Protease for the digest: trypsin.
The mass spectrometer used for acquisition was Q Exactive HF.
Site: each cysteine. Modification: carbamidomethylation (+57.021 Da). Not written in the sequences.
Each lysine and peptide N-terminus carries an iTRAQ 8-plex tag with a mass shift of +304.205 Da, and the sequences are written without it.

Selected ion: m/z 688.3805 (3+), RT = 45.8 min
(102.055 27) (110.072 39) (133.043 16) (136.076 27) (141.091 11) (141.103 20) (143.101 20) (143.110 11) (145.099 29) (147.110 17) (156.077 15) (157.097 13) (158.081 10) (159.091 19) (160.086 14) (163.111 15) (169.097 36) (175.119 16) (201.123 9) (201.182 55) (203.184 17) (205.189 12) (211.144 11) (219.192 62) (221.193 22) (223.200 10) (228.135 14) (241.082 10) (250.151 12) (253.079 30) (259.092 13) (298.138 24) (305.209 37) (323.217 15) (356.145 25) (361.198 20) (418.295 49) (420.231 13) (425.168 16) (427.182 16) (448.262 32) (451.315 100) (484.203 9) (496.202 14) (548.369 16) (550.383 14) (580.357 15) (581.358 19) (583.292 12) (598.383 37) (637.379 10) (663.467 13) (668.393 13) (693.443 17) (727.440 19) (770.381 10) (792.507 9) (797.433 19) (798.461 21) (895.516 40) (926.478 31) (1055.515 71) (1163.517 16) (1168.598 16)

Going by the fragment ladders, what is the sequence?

Given a precursor m/z of 688.3805 and a charge of 3+, the neutral mass equals 2062.120 Da.

Starting from water plus a proton (19.018), the y series reads from the C-terminus:
y1 451.315: +432.297 = K(+304.21)
y2 598.383: +147.068 = F
y4 798.461: +200.078 = tentatively A + E, order unknown
y5 895.516: +97.055 = P
Subtract the last y ion from the whole peptide (MH+): 1167.61 = a stretch of undetermined residues

b series (read from the N-terminus; start 1.007, a proton):
b1 418.295: +417.288 = L/I with the terminal +304.21
b2 581.358: +163.063 = Y
b3 668.393: +87.035 = S
b4 797.433: +129.040 = E
b5 926.478: +129.045 = E
b6 1055.515: +129.037 = E
b7 1168.598: +113.083 = L/I

Putting the steps together: LYSEEELP(200.078 Da)FK. This is not a full sequence. L is written for L/I.

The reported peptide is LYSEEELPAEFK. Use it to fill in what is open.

Gap 200.078 -> AE (200.080)
The peptide's calculated mass is 2062.108 Da.

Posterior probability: 0.99
Peak assignments: 102.055 imm(E); 136.076 imm(Y); 298.138 int(PAE); 418.295 b1; 448.262 y5(2+); 451.315 y1; 581.358 b2; 598.383 y2; 668.393 b3; 797.433 b4; 798.461 y4; 895.516 y5; 926.478 b5; 1055.515 b6; 1168.598 b7